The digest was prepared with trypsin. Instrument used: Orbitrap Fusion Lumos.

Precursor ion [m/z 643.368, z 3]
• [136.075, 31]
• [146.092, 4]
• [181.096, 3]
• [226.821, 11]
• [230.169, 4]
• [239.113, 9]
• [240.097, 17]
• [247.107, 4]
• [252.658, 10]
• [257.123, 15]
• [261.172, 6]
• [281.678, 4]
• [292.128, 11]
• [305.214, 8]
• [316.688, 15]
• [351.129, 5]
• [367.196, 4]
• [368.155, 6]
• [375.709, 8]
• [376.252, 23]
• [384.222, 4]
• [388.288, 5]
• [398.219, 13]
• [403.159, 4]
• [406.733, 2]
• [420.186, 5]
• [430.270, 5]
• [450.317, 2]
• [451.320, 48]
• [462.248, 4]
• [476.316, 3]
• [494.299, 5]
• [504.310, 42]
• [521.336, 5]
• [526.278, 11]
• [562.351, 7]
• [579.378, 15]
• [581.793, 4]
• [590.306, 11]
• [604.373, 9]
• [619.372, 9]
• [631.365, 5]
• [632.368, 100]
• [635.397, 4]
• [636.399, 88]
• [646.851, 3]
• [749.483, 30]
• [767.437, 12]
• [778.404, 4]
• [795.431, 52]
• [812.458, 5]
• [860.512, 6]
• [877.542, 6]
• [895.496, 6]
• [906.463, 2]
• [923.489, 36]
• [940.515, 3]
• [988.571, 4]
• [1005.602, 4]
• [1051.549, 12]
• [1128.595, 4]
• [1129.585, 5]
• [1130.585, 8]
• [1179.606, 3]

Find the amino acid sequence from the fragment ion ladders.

The precursor ion at m/z 643.368 carries charge 3+, so its neutral mass is 1927.082 Da.

Take water plus a proton (19.018) as the start and read the y series from the C-terminus:
y1 451.320: +432.302 = K(+304.21)
y2 579.378: +128.058 = Q
y3 636.399: +57.021 = G
y4 749.483: +113.084 = L/I
y5 877.542: +128.059 = Q
y6 1005.602: +128.060 = Q
The gap from the last y ion to the whole peptide (MH+) is 922.49, which corresponds to unidentified residues

b ions read from the N-terminal end; the starting point is a proton (1.007):
b1 376.252: +375.245 = A with the terminal +304.21
b2 504.310: +128.058 = Q
b3 632.368: +128.058 = Q
b4 795.431: +163.063 = Y
b5 923.489: +128.058 = Q
b6 1051.549: +128.060 = Q
b7 1179.606: +128.057 = Q

For the matched peptide, [+304.2071]-AQQYQQQLGQK[+304.2071], the calculated mass is 1927.077 Da. Note that the steps do not separate L from I.

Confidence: near certain, 99%
Peak annotations: 136.075 -> imm Y, 257.123 -> QQ internal, 281.678 -> y2-NH3++, 292.128 -> QY internal, 305.214 -> whole tag, 376.252 -> b1, 420.186 -> QQY internal, 451.320 -> y1, 476.316 -> a2, 504.310 -> b2, 562.351 -> y2-NH3, 579.378 -> y2, 604.373 -> a3, 619.372 -> y3-NH3, 632.368 -> b3, 636.399 -> y3, 749.483 -> y4, 767.437 -> a4, 778.404 -> b4-NH3, 795.431 -> b4, 860.512 -> y5-NH3, 877.542 -> y5, 895.496 -> a5, 906.463 -> b5-NH3, 923.489 -> b5, 988.571 -> y6-NH3, 1005.602 -> y6, 1051.549 -> b6, 1179.606 -> b7